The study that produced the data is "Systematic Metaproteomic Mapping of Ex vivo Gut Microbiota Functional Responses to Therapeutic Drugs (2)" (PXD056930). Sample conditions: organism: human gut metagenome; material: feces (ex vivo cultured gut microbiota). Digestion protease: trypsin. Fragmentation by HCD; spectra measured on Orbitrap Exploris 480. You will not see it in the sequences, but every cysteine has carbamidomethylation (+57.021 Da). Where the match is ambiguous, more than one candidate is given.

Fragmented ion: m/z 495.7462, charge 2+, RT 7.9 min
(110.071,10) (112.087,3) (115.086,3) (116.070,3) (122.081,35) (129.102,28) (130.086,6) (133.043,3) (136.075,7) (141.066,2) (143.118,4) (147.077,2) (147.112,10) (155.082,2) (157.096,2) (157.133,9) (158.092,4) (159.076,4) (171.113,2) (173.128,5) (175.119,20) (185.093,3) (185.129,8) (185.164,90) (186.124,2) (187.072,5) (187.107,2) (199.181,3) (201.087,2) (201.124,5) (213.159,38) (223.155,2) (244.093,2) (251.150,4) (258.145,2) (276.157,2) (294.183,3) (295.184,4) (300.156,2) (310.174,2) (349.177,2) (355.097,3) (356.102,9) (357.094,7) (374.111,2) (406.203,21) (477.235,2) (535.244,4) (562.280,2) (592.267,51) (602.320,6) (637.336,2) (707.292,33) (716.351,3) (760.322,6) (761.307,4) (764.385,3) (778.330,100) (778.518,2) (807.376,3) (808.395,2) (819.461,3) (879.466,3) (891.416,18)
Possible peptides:
1) VLADGEGSSR	almost certain
Elemental formula: C39H67N13O17; Calculated mass: 989.4778 Da; Precursor mass error: +0.1 ppm; Cleavages seen: 7 of 9; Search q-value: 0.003; Neutral mass: 989.478 Da; Termini: one end was not made by the enzyme
Matched peaks: 175.119 [y1 +R], 406.203 [y4 +GSS], 535.244 [y5 +E], 592.267 [y6 +G], 707.292 [y7 +D], 778.330 [y8 +A], 891.416 [y9 +L], 213.159 [b2 +VL], 158.092 [y1-NH3], 760.322 [y8-H2O], 761.307 [y8-NH3], 185.164 [a2], 157.133 [internal LA-CO], 159.076 [internal AD-CO], 185.129 [internal LA], 187.072 [internal AD], 244.093 [internal ADG], 300.156 [internal LAD], 112.087 [R-NH3 immonium]